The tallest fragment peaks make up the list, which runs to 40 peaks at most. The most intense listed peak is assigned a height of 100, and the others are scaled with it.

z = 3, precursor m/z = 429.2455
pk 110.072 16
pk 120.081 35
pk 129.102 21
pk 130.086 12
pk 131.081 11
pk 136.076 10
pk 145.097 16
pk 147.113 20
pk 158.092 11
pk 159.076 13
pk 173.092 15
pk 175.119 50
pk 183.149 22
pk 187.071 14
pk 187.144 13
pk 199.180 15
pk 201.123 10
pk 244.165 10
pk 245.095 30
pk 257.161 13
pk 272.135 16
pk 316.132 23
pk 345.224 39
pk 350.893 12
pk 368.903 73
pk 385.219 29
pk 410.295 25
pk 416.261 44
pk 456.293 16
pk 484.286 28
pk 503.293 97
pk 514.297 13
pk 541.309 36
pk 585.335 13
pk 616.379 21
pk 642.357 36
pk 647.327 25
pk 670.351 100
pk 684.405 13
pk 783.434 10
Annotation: 175.119 is y1, 345.224 is y3, 416.261 is y4, 503.293 is y5, 616.379 is y6, 272.135 is b2, 385.219 is b3, 484.286 is b4, 541.309 is b5, 670.351 is b6, 783.434 is b7, 158.092 is y1-NH3, 257.161 is y2-NH3, 456.293 is a4, 642.357 is a6, 131.081 is int. SA-CO, 159.076 is int. SA, 187.071 is int. GE, 201.123 is int. LS
Assignment: RDLVGELSAAVR
Match confidence: very high, 99%
Mods: none; Chemical formula: C54H96N18O18; Mass error: -0.3 ppm; Share of listed intensity explained: 58%; Cleavages seen: 9 of 11; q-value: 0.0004; Observed mass: 1284.715 Da

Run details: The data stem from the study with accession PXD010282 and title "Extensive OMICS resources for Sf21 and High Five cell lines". Species listed for the study: Spodoptera frugiperda and Trichoplusia ni. Experimental condition: strain: Sf21; material: cells; extract: tryptic peptides, high pH reversed-phase prefractionated; method: MaxQuant Andromeda peak list, HCD FTMS. The protease used was trypsin. Charge deconvolution was applied to those fragments whose charge was readable.